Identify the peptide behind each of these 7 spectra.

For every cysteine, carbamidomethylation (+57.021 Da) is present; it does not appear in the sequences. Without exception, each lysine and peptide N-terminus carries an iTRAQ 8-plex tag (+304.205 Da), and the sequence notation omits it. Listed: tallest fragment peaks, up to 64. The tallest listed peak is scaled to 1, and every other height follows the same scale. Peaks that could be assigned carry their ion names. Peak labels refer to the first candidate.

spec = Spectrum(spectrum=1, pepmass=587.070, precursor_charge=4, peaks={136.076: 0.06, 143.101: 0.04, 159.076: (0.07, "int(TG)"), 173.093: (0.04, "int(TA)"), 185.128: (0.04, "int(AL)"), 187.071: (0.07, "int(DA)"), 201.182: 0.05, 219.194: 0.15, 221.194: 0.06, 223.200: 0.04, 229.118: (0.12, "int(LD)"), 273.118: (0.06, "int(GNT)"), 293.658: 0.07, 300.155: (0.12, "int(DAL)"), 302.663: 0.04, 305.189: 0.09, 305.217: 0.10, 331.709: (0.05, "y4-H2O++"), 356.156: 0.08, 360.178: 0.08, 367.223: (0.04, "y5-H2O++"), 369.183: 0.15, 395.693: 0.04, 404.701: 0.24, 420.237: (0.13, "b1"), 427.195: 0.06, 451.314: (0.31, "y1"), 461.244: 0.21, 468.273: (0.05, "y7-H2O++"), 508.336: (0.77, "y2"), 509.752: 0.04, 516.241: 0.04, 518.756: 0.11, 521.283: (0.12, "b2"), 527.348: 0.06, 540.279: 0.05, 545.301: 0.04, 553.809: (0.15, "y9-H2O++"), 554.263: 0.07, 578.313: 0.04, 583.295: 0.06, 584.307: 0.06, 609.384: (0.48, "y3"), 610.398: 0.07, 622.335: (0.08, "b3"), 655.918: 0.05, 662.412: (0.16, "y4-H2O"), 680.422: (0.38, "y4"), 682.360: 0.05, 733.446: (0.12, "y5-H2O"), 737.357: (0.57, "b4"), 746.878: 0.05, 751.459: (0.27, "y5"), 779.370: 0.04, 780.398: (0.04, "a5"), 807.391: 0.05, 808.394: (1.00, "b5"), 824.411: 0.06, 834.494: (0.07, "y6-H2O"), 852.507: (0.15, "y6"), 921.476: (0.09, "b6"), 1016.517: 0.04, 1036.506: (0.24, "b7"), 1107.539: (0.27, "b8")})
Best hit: DTTDALDALGNTTAATGK at M+1 0.98

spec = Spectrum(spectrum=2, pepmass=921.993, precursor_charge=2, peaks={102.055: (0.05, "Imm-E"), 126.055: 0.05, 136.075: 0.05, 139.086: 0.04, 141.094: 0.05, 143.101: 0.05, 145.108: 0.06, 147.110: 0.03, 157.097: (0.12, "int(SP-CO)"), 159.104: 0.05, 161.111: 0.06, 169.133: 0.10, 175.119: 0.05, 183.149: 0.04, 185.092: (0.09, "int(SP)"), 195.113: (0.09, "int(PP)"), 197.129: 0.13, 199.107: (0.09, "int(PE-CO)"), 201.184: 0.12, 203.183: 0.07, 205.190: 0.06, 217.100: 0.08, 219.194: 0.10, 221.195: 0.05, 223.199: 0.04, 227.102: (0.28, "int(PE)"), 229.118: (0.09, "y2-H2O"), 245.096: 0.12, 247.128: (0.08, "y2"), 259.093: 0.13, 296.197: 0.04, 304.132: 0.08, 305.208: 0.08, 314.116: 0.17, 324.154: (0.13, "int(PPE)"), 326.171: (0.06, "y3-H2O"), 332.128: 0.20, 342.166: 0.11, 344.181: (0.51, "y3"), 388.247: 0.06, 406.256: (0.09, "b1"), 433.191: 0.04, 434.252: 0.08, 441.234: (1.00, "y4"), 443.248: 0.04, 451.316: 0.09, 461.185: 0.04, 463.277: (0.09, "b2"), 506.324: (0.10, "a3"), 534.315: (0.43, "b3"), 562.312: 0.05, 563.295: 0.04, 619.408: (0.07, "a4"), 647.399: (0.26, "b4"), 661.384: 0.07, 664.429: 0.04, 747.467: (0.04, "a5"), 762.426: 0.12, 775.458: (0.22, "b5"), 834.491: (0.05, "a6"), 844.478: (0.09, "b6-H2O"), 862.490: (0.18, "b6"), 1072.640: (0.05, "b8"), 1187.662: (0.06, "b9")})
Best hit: TGAIQSPLN(+0.98)GASPPEV 0.95

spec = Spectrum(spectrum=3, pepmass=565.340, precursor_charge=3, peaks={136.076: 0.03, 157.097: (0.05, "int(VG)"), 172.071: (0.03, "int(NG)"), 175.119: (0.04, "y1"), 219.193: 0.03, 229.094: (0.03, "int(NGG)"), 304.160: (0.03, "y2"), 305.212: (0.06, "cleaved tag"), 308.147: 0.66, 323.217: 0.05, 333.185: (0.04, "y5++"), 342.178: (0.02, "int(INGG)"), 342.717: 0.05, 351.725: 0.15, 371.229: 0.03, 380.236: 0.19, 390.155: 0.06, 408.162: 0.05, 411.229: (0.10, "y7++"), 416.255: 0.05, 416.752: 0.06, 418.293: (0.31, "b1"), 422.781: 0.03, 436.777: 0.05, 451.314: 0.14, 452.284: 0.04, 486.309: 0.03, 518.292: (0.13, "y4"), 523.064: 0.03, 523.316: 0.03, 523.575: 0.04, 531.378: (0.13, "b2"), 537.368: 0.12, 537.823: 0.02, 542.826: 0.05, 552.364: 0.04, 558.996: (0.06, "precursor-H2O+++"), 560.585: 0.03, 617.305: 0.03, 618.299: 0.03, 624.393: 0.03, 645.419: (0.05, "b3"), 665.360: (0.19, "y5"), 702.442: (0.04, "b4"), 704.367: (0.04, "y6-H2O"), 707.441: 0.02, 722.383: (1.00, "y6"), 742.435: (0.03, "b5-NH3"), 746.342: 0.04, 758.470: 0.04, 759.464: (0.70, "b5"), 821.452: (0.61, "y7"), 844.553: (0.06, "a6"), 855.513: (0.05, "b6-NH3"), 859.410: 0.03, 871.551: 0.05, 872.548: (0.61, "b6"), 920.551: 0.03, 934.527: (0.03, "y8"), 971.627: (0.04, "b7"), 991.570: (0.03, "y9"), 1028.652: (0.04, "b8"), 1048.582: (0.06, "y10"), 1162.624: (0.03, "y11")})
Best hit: LINGGIVGFTLER at M+1 0.99

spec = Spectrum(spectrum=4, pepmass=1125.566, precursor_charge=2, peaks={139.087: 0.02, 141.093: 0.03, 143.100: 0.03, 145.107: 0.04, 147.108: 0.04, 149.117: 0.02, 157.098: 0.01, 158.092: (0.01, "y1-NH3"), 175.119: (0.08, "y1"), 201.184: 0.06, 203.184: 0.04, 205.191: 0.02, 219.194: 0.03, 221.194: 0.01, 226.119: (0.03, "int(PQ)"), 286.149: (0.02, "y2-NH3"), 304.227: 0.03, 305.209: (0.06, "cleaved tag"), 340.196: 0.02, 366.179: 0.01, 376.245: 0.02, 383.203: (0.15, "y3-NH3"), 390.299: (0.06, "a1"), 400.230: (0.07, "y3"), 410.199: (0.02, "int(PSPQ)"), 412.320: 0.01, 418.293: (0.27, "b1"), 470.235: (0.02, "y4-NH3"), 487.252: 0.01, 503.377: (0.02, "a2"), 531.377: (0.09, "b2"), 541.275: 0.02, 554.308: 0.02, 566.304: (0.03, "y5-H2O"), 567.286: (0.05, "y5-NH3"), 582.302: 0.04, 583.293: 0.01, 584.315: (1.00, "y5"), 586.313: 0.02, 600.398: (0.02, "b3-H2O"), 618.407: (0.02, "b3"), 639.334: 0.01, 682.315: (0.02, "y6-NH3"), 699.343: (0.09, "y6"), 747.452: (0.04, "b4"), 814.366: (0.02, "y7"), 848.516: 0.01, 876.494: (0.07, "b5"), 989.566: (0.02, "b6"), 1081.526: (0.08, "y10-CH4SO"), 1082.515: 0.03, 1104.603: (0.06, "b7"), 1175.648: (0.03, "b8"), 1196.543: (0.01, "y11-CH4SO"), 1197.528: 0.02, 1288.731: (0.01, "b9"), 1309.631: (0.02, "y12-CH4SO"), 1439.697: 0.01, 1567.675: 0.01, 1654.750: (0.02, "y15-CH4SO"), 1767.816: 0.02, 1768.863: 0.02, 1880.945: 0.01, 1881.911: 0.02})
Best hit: ILSEEIDAIM(+15.99)DDPSPQR at M+1 0.99

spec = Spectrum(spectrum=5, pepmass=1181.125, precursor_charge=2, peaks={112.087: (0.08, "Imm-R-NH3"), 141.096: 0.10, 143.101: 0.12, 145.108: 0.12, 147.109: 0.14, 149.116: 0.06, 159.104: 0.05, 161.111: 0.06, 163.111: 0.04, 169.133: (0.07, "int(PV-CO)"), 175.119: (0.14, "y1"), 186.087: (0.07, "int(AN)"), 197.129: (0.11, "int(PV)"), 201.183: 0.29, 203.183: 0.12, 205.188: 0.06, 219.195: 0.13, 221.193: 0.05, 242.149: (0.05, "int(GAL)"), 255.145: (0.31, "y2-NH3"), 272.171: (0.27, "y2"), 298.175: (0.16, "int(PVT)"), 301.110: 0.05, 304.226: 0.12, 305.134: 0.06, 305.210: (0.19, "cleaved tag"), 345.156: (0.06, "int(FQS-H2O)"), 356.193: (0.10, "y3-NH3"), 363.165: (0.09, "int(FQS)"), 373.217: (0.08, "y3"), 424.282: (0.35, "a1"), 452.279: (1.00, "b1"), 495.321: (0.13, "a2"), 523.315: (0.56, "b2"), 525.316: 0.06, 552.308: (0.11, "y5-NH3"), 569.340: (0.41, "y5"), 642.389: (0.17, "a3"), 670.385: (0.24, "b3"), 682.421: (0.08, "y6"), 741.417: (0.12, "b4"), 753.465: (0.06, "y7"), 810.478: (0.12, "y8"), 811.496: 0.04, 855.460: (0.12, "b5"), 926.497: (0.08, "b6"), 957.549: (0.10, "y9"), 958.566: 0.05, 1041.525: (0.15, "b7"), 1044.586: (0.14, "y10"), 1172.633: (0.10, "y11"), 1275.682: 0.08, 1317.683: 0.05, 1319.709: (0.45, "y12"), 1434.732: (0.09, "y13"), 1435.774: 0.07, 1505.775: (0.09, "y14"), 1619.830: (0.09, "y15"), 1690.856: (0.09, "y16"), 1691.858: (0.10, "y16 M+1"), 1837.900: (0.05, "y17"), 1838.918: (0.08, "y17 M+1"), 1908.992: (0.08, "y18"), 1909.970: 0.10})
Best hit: FAFANADFQSFGALPVTPR at M+1 0.99

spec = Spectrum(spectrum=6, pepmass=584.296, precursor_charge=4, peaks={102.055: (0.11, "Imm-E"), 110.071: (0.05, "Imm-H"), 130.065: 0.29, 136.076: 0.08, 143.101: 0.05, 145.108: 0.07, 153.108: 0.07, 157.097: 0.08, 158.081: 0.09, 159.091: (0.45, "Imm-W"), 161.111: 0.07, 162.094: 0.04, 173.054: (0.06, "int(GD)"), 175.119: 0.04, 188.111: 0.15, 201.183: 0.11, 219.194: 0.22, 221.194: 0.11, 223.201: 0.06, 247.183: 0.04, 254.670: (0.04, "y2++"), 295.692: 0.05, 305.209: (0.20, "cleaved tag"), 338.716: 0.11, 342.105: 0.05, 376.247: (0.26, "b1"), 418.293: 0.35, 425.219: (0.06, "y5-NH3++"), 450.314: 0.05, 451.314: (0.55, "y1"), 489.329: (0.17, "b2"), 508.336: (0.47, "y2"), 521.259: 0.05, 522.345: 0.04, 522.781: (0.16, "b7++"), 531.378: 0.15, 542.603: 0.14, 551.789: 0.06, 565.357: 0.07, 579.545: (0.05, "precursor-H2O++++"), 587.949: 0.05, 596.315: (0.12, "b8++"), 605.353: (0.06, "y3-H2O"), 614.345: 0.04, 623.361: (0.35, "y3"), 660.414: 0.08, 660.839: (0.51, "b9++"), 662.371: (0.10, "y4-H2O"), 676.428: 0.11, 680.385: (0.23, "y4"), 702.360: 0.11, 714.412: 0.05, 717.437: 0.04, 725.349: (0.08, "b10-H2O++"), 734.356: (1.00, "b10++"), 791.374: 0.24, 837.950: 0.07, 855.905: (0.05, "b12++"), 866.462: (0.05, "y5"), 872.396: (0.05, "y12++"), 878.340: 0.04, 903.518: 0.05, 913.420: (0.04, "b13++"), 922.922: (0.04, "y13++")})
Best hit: AITSTEHFEM(+15.99)WGDGK at M+1 0.99

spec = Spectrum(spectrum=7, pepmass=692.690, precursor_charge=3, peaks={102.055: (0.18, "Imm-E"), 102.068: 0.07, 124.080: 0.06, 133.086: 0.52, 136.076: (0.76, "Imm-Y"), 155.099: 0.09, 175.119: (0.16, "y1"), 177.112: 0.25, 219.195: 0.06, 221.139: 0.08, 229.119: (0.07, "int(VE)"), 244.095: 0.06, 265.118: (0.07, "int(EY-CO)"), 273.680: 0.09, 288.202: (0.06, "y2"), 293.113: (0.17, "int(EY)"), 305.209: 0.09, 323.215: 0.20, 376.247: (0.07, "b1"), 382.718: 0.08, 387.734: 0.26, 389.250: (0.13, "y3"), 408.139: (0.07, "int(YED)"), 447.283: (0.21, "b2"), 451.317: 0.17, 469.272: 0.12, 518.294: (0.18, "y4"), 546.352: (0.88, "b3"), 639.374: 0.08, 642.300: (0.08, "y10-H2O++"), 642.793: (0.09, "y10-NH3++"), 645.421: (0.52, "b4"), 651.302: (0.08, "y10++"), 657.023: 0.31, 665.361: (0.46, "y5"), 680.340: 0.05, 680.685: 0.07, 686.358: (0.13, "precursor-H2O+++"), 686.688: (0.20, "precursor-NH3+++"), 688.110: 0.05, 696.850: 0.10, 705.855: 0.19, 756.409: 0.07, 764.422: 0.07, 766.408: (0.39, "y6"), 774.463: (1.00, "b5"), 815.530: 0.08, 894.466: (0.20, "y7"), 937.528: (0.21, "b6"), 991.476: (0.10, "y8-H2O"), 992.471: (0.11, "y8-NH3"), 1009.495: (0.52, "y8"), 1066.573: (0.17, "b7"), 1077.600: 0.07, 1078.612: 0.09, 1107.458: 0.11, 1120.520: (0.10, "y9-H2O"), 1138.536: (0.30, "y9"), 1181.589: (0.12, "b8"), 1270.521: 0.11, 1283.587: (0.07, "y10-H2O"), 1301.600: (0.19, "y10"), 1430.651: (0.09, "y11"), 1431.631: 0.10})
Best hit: AAVVEYEDQTFETLR at M+1 0.99

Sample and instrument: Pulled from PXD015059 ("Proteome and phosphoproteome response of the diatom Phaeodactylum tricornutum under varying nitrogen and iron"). The biological source of the sample is Phaeodactylum tricornutum. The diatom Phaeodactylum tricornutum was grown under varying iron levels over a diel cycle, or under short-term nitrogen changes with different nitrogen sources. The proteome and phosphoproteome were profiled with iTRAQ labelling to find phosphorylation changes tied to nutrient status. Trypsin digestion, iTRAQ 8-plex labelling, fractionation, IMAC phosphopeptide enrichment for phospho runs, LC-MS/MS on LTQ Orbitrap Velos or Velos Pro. Proteolysis: trypsin. Instrument: LTQ Orbitrap Velos.